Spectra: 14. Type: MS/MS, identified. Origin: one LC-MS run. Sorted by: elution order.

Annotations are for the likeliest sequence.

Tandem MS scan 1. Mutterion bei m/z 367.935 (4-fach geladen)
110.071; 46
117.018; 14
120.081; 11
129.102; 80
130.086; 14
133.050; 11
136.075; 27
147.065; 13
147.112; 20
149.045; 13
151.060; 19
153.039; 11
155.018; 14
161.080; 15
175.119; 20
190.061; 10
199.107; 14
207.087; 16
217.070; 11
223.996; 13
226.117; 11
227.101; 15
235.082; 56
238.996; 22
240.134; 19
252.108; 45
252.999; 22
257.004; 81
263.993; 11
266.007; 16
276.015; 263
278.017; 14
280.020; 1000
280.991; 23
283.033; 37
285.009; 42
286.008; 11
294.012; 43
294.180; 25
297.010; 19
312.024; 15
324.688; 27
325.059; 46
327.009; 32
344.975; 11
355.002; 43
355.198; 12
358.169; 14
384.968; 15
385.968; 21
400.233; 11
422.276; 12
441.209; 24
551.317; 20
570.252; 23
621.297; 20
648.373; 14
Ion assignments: immonium H = 110.071, immonium F = 120.081, y1-H2O+ = 129.102, y1-NH3+ = 130.086, y1+ = 147.112, b2-NH3+ = 235.082, b2+ = 252.108, y2+ = 294.180, y5++ = 324.688, y3+ = 422.276, y4+ = 551.317, y5+ = 648.373
Best candidate: NHPDKGGDPEKFK
Match probability: 0.90
Chemical formula: C64H97N19O21 | Theoretical neutral mass: 1467.7106 Da | Explained intensity: 15%

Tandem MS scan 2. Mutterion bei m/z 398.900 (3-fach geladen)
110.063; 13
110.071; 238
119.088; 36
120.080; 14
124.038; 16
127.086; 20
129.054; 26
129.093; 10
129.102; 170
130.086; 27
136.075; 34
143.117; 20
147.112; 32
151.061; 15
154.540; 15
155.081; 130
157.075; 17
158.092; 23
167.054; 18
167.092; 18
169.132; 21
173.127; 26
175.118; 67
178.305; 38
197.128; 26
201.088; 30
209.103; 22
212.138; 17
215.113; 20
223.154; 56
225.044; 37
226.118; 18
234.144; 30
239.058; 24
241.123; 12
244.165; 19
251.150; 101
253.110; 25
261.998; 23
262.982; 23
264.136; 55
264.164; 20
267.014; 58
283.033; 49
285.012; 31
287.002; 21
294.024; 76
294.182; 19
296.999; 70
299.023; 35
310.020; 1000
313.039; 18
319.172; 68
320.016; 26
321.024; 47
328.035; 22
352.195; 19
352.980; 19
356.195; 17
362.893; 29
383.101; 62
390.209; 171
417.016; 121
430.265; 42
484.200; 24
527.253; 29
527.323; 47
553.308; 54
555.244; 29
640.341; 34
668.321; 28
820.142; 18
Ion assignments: immonium H = 110.071, y1-H2O+ = 129.102, y1-NH3+ = 130.086, y1+ = 147.112, a2+ = 223.154, y2+ = 234.144, b2+ = 251.150, y5++ = 264.164, b3+ = 352.195, y4+ = 430.265, y5+ = 527.323
Best candidate: HLTSTKPPVSK
Match probability: 0.95
Chemical formula: C53H91N15O16 | Theoretical neutral mass: 1193.6768 Da | Explained intensity: 20%

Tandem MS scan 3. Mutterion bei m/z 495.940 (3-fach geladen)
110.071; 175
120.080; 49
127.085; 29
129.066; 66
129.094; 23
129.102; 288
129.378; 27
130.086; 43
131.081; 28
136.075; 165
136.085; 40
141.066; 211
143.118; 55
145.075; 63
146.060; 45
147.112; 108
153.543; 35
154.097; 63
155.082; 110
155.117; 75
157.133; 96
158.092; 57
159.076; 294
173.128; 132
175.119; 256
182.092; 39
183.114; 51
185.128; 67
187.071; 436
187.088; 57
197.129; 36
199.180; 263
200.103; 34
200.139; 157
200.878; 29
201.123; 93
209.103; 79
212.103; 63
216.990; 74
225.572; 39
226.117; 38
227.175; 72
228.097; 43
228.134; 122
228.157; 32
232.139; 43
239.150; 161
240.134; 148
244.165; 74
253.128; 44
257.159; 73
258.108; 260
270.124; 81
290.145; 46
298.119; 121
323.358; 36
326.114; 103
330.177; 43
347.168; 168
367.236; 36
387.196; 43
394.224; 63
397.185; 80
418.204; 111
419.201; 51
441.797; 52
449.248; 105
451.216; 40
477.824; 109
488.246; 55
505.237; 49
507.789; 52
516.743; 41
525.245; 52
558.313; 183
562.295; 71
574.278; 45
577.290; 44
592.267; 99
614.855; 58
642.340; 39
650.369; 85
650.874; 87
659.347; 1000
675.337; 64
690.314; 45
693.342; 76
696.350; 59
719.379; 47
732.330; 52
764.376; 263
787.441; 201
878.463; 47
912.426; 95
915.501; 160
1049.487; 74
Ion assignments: y1-NH3+ = 158.092, a2+ = 159.076, y1+ = 175.119, b2+ = 187.071, b3+ = 258.108, y6++ = 330.177, y3-NH3+ = 387.196, y7++ = 394.224, y8-H2O++ = 449.248, y4-NH3+ = 488.246, y9++ = 507.789, y10++ = 558.313, y5+ = 562.295, y11++ = 614.855, y12++ = 650.369, y12++ isotope = 650.874, y6+ = 659.347, y7+ = 787.441, y8+ = 915.501
Best candidate: GEALTVQKPGTQTR
Match probability: 0.99
Chemical formula: C62H108N20O22 | Theoretical neutral mass: 1484.7947 Da | Explained intensity: 37%

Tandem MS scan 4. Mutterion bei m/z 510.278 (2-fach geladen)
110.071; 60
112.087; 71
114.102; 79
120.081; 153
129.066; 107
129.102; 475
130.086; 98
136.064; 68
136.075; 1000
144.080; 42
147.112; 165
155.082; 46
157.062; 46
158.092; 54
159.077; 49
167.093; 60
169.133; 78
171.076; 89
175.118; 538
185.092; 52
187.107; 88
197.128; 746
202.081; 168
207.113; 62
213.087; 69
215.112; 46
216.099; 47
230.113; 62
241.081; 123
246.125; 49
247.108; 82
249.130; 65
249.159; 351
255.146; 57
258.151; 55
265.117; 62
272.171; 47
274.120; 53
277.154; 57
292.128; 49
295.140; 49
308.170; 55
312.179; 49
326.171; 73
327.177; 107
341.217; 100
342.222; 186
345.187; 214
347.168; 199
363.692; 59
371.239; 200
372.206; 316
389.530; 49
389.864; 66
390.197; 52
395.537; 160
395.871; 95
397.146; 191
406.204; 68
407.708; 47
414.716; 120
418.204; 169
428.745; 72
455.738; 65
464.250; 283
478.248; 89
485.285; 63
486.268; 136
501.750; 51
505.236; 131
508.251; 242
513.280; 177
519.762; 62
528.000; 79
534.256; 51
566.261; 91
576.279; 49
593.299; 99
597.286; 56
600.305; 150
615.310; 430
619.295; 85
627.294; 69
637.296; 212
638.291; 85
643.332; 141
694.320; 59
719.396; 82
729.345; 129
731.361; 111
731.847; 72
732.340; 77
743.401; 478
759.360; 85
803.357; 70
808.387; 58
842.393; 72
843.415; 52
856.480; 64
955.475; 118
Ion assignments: immonium R-NH3 = 112.087, immonium Y = 136.075, y1-NH3+ = 158.092, y1+ = 175.118, a2+ = 249.159, y2-NH3+ = 255.146, y2+ = 272.171, b2+ = 277.154, y6-NH3++ = 363.692, y3+ = 371.239, y6++ = 372.206, b7-NH3++ = 414.716, y7++ = 428.745, y4+ = 486.268, y5+ = 615.310, b6-NH3+ = 731.361, y6+ = 743.401, y7+ = 856.480
Best candidate: YLKEDVPR
Match probability: 0.99
Chemical formula: C46H74N12O14 | Theoretical neutral mass: 1018.5447 Da | Explained intensity: 33%

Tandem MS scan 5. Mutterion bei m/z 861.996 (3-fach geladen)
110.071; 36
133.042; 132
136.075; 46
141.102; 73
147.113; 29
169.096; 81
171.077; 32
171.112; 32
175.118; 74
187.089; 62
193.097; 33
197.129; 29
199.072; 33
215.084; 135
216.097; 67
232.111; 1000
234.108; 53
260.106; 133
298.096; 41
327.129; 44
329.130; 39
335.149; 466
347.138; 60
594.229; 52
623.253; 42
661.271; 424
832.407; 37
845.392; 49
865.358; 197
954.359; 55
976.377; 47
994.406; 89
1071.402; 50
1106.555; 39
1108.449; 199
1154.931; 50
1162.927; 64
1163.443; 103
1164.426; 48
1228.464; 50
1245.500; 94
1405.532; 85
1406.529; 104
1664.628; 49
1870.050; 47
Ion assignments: immonium H = 110.071, a1+ = 133.042, y1+ = 175.118, int. TN = 216.097, a2+ = 232.111, b2+ = 260.106, int. C[Carbamidomethyl]H = 298.096, int. PGGD = 327.129, b3-H2O+ = 329.130, y2+ = 335.149, b3+ = 347.138, y11++ = 623.253, y6+ = 661.271, y8+ = 865.358, y16++ = 954.359, y9-H2O+ = 976.377, y9+ = 994.406, y10+ = 1108.449, y20++ = 1162.927, y11-NH3+ = 1228.464, y11+ = 1245.500, y12+ = 1405.532, y12+ isotope = 1406.529
Best candidate: C[Carbamidomethyl]VSDTNC[Carbamidomethyl]ENVC[Carbamidomethyl]HNEGFPGGDC[Carbamidomethyl]R
Match probability: 0.99
Chemical formula: C99H150N34O40S4 | Theoretical neutral mass: 2582.9631 Da | Explained intensity: 75%

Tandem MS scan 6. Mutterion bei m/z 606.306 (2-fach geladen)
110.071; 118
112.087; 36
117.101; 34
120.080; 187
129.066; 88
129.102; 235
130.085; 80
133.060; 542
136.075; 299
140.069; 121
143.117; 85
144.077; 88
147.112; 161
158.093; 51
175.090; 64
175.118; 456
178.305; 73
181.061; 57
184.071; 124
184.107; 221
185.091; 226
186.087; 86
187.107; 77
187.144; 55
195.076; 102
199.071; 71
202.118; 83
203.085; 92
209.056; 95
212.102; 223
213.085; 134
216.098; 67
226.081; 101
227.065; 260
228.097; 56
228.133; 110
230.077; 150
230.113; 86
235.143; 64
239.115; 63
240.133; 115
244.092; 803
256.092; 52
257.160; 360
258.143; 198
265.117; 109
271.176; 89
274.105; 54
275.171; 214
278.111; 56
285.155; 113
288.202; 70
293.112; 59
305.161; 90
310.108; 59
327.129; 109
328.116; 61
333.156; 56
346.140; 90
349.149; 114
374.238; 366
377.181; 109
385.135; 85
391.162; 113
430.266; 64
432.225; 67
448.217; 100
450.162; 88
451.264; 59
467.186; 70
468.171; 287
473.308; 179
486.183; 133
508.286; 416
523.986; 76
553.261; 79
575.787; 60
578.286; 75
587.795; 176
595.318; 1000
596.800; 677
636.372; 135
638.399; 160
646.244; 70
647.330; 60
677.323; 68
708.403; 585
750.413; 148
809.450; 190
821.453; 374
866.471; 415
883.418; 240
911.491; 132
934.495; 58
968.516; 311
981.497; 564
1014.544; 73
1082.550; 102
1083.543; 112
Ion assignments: immonium F = 120.080, y1-H2O+ = 129.102, y1-NH3+ = 130.085, immonium Y = 136.075, y1+ = 147.112, a2+ = 216.098, b2-H2O+ = 226.081, b2-NH3+ = 227.065, b2+ = 244.092, y2-H2O+ = 257.160, y2-NH3+ = 258.143, y2+ = 275.171, int. FAN = 333.156, int. ANY = 349.149, y3+ = 374.238, int. NYV = 377.181, b3+ = 391.162, int. ANYV = 448.217, y4+ = 473.308, y5+ = 636.372, y6+ = 750.413, y7+ = 821.453, y8+ = 968.516
Best candidate: DQFANYVVQK
Match probability: 0.99
Chemical formula: C55H82N14O17 | Theoretical neutral mass: 1210.5982 Da | Explained intensity: 31%

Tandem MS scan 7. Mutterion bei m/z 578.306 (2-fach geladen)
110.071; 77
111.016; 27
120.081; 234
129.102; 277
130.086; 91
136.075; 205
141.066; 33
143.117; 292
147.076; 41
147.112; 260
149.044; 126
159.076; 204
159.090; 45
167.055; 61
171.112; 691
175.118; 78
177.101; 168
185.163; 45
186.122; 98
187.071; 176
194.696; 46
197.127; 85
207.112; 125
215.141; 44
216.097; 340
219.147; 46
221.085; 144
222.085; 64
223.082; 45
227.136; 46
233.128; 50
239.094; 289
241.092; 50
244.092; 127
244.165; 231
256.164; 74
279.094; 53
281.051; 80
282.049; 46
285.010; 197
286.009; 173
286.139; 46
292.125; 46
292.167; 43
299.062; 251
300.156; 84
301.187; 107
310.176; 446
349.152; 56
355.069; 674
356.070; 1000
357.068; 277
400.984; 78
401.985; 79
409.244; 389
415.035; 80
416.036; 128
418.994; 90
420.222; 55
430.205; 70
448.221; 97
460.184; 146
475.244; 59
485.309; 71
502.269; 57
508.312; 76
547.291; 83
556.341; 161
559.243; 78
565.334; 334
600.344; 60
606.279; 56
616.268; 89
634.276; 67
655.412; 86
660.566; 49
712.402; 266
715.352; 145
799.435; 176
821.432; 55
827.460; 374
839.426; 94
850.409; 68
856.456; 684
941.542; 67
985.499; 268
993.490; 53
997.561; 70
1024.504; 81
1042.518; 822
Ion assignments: immonium F = 120.081, y1-H2O+ = 129.102, y1-NH3+ = 130.086, immonium Y = 136.075, a2+ = 143.117, y1+ = 147.112, b2+ = 171.112, int. GEG = 244.092, int. GVV = 256.164, y2-H2O+ = 292.167, b3+ = 300.156, y2+ = 310.176, int. GSFG = 349.152, y3+ = 409.244, y8-NH3++ = 420.222, y4+ = 508.312, y5+ = 565.334, y6+ = 712.402, y7+ = 799.435, y8-NH3+ = 839.426, y8+ = 856.456, y9+ = 985.499, y10-H2O+ = 1024.504, y10+ = 1042.518
Best candidate: LGEGSFGVVYK
Match probability: 0.99
Chemical formula: C54H82N12O16 | Theoretical neutral mass: 1154.5972 Da | Explained intensity: 43%

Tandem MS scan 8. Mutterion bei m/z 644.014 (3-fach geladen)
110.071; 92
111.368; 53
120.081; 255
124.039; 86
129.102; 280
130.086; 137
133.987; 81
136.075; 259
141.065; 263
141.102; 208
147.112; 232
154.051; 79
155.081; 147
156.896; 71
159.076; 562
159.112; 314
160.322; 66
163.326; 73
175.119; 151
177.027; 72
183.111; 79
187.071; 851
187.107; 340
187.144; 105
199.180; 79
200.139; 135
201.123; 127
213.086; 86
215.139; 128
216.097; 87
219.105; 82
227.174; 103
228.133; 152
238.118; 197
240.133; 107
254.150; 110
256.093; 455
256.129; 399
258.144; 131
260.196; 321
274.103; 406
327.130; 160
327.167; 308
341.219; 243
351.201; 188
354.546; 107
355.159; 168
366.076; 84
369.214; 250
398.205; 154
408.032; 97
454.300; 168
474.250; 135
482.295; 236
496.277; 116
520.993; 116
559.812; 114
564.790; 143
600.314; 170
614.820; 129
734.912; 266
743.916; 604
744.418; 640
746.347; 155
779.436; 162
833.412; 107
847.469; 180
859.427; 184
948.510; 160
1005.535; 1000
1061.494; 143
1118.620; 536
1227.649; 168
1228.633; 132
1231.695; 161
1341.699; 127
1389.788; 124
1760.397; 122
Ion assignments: immonium H = 110.071, y1-H2O+ = 129.102, y1-NH3+ = 130.086, immonium Y = 136.075, y1+ = 147.112, int. PG = 155.081, a2+ = 159.076, int. SV-CO = 159.112, b2+ = 187.071, int. SV = 187.107, int. TL-CO = 187.144, int. LL-CO = 199.180, int. TL = 215.139, int. LL = 227.174, int. PGT-H2O = 238.118, int. SVA-H2O = 240.133, b3-H2O+ = 256.093, int. PGT = 256.129, int. SVA = 258.144, y2+ = 260.196, b3+ = 274.103, int. APGT = 327.167, b4-H2O+ = 355.159, int. PGTL = 369.214, int. PGTLL = 482.295, y10++ = 559.812, y14-H2O++ = 734.912, y14++ = 743.916, y14++ isotope = 744.418, y15++ = 779.436, y7+ = 847.469, y8+ = 948.510, y9+ = 1005.535, y10+ = 1118.620, y11+ = 1231.695
Best candidate: GESVAPGTLLGTSHTYVIK
Match probability: 0.99
Chemical formula: C86H140N22O28 | Theoretical neutral mass: 1929.0207 Da | Explained intensity: 65%

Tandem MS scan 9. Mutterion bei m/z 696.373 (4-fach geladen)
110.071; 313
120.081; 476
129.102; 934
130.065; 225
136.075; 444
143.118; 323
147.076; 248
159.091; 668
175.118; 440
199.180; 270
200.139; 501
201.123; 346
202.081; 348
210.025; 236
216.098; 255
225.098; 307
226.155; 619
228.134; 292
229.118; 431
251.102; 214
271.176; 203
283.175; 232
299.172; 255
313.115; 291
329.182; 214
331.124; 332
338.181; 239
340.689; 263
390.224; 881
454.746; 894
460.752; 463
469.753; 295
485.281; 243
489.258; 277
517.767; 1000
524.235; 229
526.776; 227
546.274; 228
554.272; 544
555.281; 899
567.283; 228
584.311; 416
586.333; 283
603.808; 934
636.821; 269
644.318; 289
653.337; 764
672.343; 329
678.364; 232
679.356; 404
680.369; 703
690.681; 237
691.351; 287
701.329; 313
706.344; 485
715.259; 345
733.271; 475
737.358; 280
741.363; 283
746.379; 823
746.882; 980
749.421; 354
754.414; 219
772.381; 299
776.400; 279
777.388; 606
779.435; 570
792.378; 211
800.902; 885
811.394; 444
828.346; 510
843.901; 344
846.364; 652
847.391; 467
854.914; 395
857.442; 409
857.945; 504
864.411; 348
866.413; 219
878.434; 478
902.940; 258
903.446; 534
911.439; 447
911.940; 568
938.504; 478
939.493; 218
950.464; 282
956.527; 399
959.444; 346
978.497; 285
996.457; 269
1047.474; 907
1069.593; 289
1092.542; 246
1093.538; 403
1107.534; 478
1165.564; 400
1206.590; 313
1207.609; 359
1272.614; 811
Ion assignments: immonium F = 120.081, y1+ = 175.118, int. GGT = 216.098, int. IGG = 228.134, int. IGGT = 329.182, b6-NH3++ = 340.689, b9-H2O++ = 469.753, y9++ = 524.235, b5-NH3+ = 567.283, b5+ = 584.311, y11++ = 636.821, b6-NH3+ = 680.369, y6+ = 706.344, b7+ = 754.414, y14++ = 772.381, y15-NH3++ = 792.378, y15++ = 800.902, y16++ = 857.442, y16++ isotope = 857.945, b9-H2O+ = 938.504, b9-NH3+ = 939.493, b9+ = 956.527, y9+ = 1047.474, b10+ = 1069.593, y11+ = 1272.614
Best candidate: ARQEVLGTTIIGGTIPKPEDAPESFR
Match probability: 0.90
Chemical formula: C122H200N34O40 | Theoretical neutral mass: 2781.4661 Da | Explained intensity: 24%

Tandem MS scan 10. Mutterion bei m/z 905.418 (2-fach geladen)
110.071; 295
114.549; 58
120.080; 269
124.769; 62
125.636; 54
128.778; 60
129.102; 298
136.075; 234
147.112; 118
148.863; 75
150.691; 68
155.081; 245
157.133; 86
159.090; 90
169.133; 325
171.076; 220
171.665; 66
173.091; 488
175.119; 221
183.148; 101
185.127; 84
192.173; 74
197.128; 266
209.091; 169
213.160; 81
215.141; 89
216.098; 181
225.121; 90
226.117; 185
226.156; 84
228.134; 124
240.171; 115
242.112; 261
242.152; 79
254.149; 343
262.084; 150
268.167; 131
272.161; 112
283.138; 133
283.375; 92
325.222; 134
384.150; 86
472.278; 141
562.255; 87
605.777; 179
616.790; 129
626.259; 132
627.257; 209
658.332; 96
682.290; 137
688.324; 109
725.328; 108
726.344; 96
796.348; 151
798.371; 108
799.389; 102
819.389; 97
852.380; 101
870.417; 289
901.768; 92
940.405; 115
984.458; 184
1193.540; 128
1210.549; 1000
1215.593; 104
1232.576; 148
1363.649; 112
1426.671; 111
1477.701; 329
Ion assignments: immonium F = 120.080, y1+ = 175.119, int. APG = 226.117, b2+ = 262.084, int. PGL = 268.167, y11++ = 605.777, y7-NH3+ = 796.348, y8+ = 870.417, b9+ = 940.405, y9+ = 984.458, y11-NH3+ = 1193.540, y11+ = 1210.549, y13-NH3+ = 1363.649, y14+ = 1477.701
Best candidate: TC[Carbamidomethyl]APGLPENGFASAFDR
Match probability: 0.90
Chemical formula: C78H116N22O26S | Theoretical neutral mass: 1808.8152 Da | Explained intensity: 31%

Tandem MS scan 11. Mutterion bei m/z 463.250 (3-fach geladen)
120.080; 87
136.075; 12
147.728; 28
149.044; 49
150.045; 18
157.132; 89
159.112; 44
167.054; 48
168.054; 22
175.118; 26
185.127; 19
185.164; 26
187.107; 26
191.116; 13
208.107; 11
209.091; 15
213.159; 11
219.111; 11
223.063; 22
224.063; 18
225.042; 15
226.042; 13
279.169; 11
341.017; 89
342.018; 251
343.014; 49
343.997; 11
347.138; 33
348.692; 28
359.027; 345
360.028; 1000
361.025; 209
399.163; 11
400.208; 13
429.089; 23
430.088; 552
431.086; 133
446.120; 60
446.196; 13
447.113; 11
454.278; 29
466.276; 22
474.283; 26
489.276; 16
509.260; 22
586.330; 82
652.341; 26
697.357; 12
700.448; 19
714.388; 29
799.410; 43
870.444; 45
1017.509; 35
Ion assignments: immonium F = 120.080, immonium Y = 136.075, a2+ = 157.132, y1+ = 175.118, b2+ = 185.127, y6++ = 400.208, y3+ = 466.276, y8++ = 509.260, y5+ = 652.341, y6+ = 799.410, y7+ = 870.444, y8+ = 1017.509
Best candidate: AISVFAFADKYR
Match probability: 0.90
Chemical formula: C66H98N16O17 | Theoretical neutral mass: 1386.7296 Da | Explained intensity: 11%

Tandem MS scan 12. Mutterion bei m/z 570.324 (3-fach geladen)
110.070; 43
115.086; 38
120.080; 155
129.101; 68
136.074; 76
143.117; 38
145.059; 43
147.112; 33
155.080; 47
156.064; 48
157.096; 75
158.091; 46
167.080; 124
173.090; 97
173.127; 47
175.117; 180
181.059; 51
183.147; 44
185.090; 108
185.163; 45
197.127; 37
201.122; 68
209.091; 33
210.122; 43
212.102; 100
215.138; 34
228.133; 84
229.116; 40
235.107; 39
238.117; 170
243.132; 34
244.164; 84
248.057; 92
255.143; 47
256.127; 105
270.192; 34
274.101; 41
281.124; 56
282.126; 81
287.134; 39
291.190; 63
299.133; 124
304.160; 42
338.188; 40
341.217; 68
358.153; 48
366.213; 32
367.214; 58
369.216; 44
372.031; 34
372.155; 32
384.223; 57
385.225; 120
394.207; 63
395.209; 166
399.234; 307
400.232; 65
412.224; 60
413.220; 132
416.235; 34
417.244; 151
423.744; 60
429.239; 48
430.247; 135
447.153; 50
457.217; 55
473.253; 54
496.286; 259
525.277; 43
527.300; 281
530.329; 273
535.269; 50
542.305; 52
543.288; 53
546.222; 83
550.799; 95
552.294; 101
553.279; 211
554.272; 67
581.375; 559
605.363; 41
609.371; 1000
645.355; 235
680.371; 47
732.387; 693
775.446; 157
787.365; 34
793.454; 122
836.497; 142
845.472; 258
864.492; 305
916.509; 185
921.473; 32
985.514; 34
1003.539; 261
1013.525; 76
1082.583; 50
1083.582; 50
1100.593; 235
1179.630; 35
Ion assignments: int. PS-CO = 157.096, y1-NH3+ = 158.091, int. PS-H2O = 167.080, int. LS-CO = 173.127, y1+ = 175.117, int. PS = 185.090, int. LS = 201.122, int. IE-CO = 215.138, int. DI = 229.116, int. PSA-H2O = 238.117, int. IE = 243.132, int. PSA = 256.127, b2+ = 270.192, y2-NH3+ = 287.134, y2+ = 304.160, int. IPSA = 369.216, b3+ = 399.234, y3+ = 417.244, b8-H2O++ = 423.744, b4+ = 496.286, y4+ = 530.329, y10++ = 550.799, a5+ = 581.375, b5+ = 609.371, y5+ = 645.355, y6+ = 732.387, b7-H2O+ = 775.446, b7+ = 793.454, a8+ = 836.497, y7+ = 845.472, b8+ = 864.492, y8+ = 916.509, y9+ = 1003.539, y10-H2O+ = 1082.583, y10-H2O+ isotope = 1083.582, y10+ = 1100.593, b11+ = 1179.630
Best candidate: RIEPIPSALSDIIER
Match probability: 0.99
Chemical formula: C75H129N21O24 | Theoretical neutral mass: 1707.9519 Da | Explained intensity: 61%

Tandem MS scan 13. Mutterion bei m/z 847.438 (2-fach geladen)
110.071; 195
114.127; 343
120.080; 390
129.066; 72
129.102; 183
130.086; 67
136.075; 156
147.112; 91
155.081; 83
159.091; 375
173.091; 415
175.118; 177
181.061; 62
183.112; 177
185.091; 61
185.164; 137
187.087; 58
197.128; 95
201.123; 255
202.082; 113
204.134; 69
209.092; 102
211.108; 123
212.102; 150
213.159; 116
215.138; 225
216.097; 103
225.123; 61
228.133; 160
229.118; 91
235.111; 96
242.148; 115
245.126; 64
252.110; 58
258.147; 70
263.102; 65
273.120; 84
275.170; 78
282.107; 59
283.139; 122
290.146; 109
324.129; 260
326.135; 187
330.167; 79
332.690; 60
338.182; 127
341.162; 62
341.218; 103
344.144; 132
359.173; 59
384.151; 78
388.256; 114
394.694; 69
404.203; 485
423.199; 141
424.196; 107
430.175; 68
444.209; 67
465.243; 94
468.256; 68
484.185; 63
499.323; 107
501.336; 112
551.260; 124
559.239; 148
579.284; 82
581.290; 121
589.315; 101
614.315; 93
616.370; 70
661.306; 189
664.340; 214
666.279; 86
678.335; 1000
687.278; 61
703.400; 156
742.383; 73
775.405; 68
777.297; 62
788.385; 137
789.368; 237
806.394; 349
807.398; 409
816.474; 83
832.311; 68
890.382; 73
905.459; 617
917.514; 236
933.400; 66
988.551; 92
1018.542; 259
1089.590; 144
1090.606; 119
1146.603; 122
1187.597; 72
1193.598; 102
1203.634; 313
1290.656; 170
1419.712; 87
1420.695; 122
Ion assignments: immonium F = 120.080, y1-H2O+ = 129.102, y1-NH3+ = 130.086, y1+ = 147.112, a2+ = 201.123, b2-H2O+ = 211.108, b2+ = 229.118, y2-NH3+ = 258.147, y2+ = 275.170, b3-H2O+ = 326.135, b3+ = 344.144, y3+ = 388.256, y4+ = 501.336, y5+ = 616.370, y6+ = 703.400, y7+ = 816.474, y8+ = 917.514, y9+ = 988.551, y11+ = 1203.634, b13+ = 1419.712
Best candidate: EVDFNTATLSDILQK
Match probability: 0.99
Chemical formula: C74H120N18O27 | Theoretical neutral mass: 1692.8570 Da | Explained intensity: 20%

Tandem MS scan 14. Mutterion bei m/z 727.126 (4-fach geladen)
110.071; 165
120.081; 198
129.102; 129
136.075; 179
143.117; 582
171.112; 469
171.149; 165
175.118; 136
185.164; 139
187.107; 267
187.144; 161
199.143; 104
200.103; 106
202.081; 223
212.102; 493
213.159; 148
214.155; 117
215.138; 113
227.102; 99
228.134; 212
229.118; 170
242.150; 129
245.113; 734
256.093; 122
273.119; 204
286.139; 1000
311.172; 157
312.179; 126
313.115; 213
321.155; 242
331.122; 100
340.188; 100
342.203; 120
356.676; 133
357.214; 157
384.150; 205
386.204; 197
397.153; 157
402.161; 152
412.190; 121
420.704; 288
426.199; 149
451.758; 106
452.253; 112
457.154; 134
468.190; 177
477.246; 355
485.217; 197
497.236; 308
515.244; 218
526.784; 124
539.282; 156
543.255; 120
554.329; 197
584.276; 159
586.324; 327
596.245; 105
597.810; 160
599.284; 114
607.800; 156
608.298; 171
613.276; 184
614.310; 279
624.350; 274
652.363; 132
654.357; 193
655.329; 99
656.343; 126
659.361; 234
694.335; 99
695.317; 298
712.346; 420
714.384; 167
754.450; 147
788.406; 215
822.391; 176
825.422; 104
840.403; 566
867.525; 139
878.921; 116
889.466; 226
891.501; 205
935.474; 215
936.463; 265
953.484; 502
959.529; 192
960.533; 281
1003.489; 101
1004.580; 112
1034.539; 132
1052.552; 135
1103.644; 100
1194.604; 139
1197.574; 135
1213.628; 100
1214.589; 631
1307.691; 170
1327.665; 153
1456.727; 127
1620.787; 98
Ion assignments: immonium H = 110.071, immonium F = 120.081, immonium Y = 136.075, a2+ = 143.117, b2+ = 171.112, y1+ = 175.118, b3+ = 286.139, int. VPN = 311.172, y2+ = 312.179, int. ELP = 340.188, int. DLI = 342.203, int. DVPN = 426.199, int. PNVDL = 539.282, int. IHYE = 543.255, y10-NH3++ = 599.284, y10++ = 607.800, y10++ isotope = 608.298, int. PNVDLI = 652.363, y11-H2O++ = 655.329, y5+ = 659.361, y6+ = 788.406, y14++ = 878.921, y7+ = 889.466, y15++ = 935.474, y8+ = 1003.489, y10-NH3+ = 1197.574, y10+ = 1214.589, y11+ = 1327.665, y12+ = 1456.727
Best candidate: GLDVPNVDLIIHYELPNNTETFVHR
Match probability: 0.99
Chemical formula: C131H201N35O40 | Theoretical neutral mass: 2904.4770 Da | Explained intensity: 32%

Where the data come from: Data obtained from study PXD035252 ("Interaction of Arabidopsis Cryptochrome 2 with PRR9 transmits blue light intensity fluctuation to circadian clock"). organism=Arabidopsis thaliana. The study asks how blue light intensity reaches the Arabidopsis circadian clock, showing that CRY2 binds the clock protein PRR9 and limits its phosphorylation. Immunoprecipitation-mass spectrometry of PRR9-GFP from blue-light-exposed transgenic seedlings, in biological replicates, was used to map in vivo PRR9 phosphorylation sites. Experimental condition: genotype: PRR9:PRR9-GFP transgenic; material: seedlings; treatment: blue light 40 µmol m-2 s-1; time: 5 h blue light from ZT0 (ZT5); medium: MS medium with 3% sucrose; extract: GFP-Trap immunoprecipitation of PRR9-GFP, on-bead trypsin digest. The proteins had been digested by trypsin. Note that the data were acquired on Orbitrap Fusion Lumos with HCD fragmentation.